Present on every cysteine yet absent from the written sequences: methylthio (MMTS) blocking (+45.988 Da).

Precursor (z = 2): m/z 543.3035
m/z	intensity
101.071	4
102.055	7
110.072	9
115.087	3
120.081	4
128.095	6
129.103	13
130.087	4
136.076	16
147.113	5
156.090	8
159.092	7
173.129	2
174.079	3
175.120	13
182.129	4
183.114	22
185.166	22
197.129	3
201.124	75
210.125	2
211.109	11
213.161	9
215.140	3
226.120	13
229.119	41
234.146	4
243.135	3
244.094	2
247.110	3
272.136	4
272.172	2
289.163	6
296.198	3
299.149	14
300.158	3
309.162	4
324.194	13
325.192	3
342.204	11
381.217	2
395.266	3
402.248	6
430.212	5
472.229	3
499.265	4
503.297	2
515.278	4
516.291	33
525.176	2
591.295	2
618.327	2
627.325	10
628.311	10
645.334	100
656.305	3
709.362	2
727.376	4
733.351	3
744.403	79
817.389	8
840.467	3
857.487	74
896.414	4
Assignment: EVLVENLNR, 0.99
Modified residues: none
Monoisotopic mass: 1084.5877 Da
Error: +4.4 ppm
Share of listed intensity explained: 71%
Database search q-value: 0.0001
Protein match: Long-chain-fatty-acid--CoA ligase 2 (FAA2, P39518)
Protein positions: 660-668
Protein's organism: Saccharomyces cerevisiae
Order not fixed by the main ion series: E1-V2
Annotation: a1 102.06, y1 175.12, internal-VL-CO 185.17, a2 201.12, b2-H2O 211.11, internal-VL 213.16, b2 229.12, internal-EN 244.09, y2-NH3 272.14, y2 289.16, b3-H2O 324.19, b3 342.20, y3 402.25, y4-NH3 499.27, y4 516.29, y5-H2O 627.33, y5-NH3 628.31, y5 645.33, y6-NH3 727.38, y6 744.40, y7-NH3 840.47, y7 857.49

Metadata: Taxonomy: Saccharomyces cerevisiae. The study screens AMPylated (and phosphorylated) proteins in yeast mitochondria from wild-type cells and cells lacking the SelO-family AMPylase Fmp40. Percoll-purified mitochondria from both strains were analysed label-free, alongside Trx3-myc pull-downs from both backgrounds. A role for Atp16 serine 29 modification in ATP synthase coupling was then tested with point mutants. Sample conditions: material: mitochondria; method: Orbitrap Exploris 480, DDA positive mode. The peptides result from digestion with trypsin.